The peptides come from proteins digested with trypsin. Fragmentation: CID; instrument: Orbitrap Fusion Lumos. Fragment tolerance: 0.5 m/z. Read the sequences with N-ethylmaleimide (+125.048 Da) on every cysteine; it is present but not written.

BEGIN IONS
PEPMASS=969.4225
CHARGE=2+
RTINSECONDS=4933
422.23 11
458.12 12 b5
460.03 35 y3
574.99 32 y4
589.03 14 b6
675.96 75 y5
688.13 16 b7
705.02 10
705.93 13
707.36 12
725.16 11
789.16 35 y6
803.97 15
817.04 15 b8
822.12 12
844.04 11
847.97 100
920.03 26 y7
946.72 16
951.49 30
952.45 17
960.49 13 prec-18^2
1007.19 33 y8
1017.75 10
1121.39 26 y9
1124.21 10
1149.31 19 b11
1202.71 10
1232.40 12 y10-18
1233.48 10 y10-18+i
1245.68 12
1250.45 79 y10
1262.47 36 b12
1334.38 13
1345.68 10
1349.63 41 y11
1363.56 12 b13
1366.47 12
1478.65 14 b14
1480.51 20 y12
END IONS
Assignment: ISADAMVENSMITDGCR - 0.99
Modifications: only the fixed ones; Formula: C77H128N22O30S3; Precursor mass error: -1.3 ppm; Bonds covered: 10 of 16; Precursor neutral mass: 1936.830 Da; Residues the ladder does not order: I1-A5, G15-R17